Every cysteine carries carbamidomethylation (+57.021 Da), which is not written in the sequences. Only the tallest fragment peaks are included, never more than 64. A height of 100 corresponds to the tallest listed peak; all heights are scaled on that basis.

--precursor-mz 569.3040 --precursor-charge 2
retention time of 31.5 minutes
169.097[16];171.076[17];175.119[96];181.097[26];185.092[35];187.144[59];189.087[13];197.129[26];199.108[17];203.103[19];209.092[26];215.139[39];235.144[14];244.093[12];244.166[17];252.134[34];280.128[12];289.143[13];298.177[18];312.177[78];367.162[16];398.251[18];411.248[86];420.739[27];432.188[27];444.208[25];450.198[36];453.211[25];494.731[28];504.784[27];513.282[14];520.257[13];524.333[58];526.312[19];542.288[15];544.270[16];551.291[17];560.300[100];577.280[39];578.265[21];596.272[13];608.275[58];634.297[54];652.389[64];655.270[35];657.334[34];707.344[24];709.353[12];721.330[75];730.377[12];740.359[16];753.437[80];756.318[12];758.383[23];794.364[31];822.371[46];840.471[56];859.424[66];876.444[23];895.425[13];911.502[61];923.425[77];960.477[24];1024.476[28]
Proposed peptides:
1. EPASTQIVHR [0.99]
Molecular formula: C48H80N16O16; Matched intensity: 39%; Cleavages seen: 9 of 9; Protein: Adenylosuccinate lyase (purB, O66856); Position in protein: 210-219; Organism: Aquifex aeolicus; Measured neutral mass: 1136.593 Da; Cleavage: one end was not made by the enzyme
Labelled peaks:
y1	175.12
y2	312.18
y3	411.25
y4	524.33
y5	652.39
y6	753.44
y7	840.47
y7++	420.74
y8	911.50
y9++	504.78
b2-H2O	209.09
b3-H2O	280.13
b4-H2O	367.16
b6-H2O	596.27
b7-H2O	709.35
a2	199.11
prec-H2O++	560.30

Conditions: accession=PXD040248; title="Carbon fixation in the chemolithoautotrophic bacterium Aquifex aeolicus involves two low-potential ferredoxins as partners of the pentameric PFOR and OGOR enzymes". The sample was obtained from Aquifex aeolicus. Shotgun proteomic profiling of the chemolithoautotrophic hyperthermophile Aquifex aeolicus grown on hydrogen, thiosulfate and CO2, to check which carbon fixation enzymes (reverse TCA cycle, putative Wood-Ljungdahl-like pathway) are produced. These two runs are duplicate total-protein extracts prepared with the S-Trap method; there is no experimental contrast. Sample conditions: strain: VF5; material: cells; medium: SME mineral medium with thiosulfate under H2/CO2; time: late exponential phase; extract: total protein extract (5% SDS), S-Trap digestion. Protein cleavage by trypsin. The measurements used Q Exactive as the mass spectrometer and HCD for fragmentation.